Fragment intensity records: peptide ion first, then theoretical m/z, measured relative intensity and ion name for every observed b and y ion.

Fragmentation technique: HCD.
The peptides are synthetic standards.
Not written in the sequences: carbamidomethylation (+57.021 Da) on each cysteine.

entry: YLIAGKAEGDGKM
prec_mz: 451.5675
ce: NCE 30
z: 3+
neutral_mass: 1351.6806
m/z	rel. int.	label
150.058	24	y1
277.155	66	b2
278.153	20	y2
335.175	28	y3
390.239	2	b3
418.203	12	y8(2+)
446.713	38	y9(2+)
450.202	2	y4
482.232	82	y10(2+)
507.223	16	y5
538.774	100	y11(2+)
595.316	18	y12(2+)
636.266	14	y6
707.303	34	y7
835.398	4	y8
892.419	30	y9
963.456	26	y10

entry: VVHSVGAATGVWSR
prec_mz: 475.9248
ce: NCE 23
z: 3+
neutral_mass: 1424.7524
m/z	rel. int.	label
175.119	5	y1
199.144	4	b2
224.619	7	y3(2+)
262.151	12	y2
274.153	7	y4(2+)
302.664	2	y5(2+)
325.685	3	b7(2+)
336.203	5	b3
353.188	22	y6(2+)
361.203	5	b8(2+)
411.727	8	b9(2+)
423.235	4	b4
440.238	9	b10(2+)
448.230	100	y3
489.772	2	b11(2+)
522.303	3	b5
547.299	24	y4
579.325	6	b6
582.812	2	b12(2+)
604.320	68	y5
614.315	2	y12(2+)
650.362	26	b7
705.368	25	y6
721.399	35	b8
776.405	3	y7
822.447	4	b9
879.468	13	b10
978.537	3	b11

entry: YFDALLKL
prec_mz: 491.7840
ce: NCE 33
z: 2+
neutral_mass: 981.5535
m/z	rel. int.	label
132.102	15	y1
260.197	100	y2
311.139	20	b2
373.281	40	y3
426.166	29	b3
486.365	13	y4
497.203	12	b4
557.402	26	y5
610.287	6	b5
672.429	88	y6
819.497	56	y7

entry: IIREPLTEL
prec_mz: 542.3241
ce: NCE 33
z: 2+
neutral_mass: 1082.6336
m/z	rel. int.	label
132.102	53	y1
227.175	8	b2
256.663	3	b4(2+)
261.145	10	y2
305.190	14	b5(2+)
361.732	5	b6(2+)
362.192	8	y3
383.277	18	b3
412.255	13	b7(2+)
476.777	7	b8(2+)
512.319	37	b4
572.329	2	y5
609.372	25	b5
722.456	100	b6
823.504	68	b7
857.473	28	y7
952.546	67	b8
970.557	10	y8

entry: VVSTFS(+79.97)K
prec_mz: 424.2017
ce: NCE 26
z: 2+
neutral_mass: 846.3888
m/z	rel. int.	label
147.113	14	y1
199.144	59	b2
286.176	4	b3
314.111	3	y2
562.227	4	y4
649.259	100	y5
748.328	18	y6

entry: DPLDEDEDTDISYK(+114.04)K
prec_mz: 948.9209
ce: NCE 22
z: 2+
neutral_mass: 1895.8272
m/z	rel. int.	label
147.113	7	y1
213.087	8	b2
326.171	15	b3
389.251	14	y2
441.198	26	b4
552.314	10	y3
570.241	23	b5
639.346	39	y4
685.268	14	b6
728.826	2	y11(2+)
752.430	15	y5
786.339	12	y12(2+)
814.310	14	b7
842.881	20	y13(2+)
867.457	9	y6
875.868	3	b14(2+)
891.407	100	y14(2+)
929.337	13	b8
968.505	17	y7
1030.385	8	b9
1083.532	19	y8
1145.412	16	b10
1212.574	14	y9
1258.496	22	b11
1327.601	24	y10
1345.528	5	b12
1456.644	17	y11
1508.591	2	b13
1571.671	20	y12
1684.755	3	y13
1750.729	3	b14

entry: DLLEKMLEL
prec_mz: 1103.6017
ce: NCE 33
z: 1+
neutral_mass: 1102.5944
m/z	rel. int.	label
229.118	71	b2
261.145	3	y2
342.202	82	b3
374.229	3	y3
471.245	63	b4
599.340	17	b5
633.364	33	y5
730.380	100	b6
762.407	9	y6
843.464	43	b7
875.491	3	y7
972.507	21	b8

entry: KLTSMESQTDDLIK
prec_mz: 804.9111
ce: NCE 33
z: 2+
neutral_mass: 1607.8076
m/z	rel. int.	label
147.113	83	y1
242.186	40	b2
260.197	40	y2
343.234	12	b3
373.281	19	y3
430.266	6	b4
488.308	21	y4
561.307	15	b5
603.335	15	y5
618.774	15	b11(2+)
690.349	19	b6
704.383	19	y6
777.381	6	b7
832.441	8	y7
905.440	10	b8
1048.516	40	y9
1121.514	12	b10
1179.556	27	y10
1236.541	52	b11
1266.588	42	y11
1349.625	35	b12
1367.636	100	y12
1462.709	12	b13
1480.720	27	y13

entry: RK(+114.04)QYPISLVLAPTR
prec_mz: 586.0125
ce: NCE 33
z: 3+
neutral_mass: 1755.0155
m/z	rel. int.	label
175.119	9	y1
345.688	5	b4(2+)
373.219	22	y3
394.214	25	b5(2+)
444.257	51	y4
450.756	8	b6(2+)
494.272	10	b7(2+)
527.305	7	b3
550.814	10	b8(2+)
557.341	100	y5
600.348	4	b9(2+)
656.409	55	y6
690.368	37	b4
769.493	18	y7
856.525	68	y8
900.505	15	b6
987.537	8	b7
1066.662	5	y10
1100.621	12	b8
1199.690	4	b9

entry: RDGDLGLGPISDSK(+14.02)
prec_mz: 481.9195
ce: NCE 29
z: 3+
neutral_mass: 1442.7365
m/z	rel. int.	label
161.128	2	y1
248.160	39	y2
279.138	2	b5(2+)
307.648	3	b6(2+)
330.682	29	y6(2+)
359.193	10	y7(2+)
363.187	4	y3
364.190	3	b7(2+)
392.701	2	b8(2+)
444.184	19	b4
450.219	32	y4
557.268	5	b5
563.304	23	y5
614.289	100	b6
660.356	43	y6
717.378	42	y7
727.373	22	b7
784.395	26	b8
830.462	3	y8
887.483	2	y9

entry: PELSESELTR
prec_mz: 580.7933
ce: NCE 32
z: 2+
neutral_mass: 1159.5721
m/z	rel. int.	label
175.119	9	y1
227.103	100	b2
276.167	4	y2
340.187	20	b3
389.251	7	y3
427.219	4	b4
518.293	4	y4
532.267	1	y9(2+)
556.261	2	b5
605.325	25	y5
734.368	20	y6
772.336	1	b7
821.400	70	y7
934.484	93	y8
1063.527	39	y9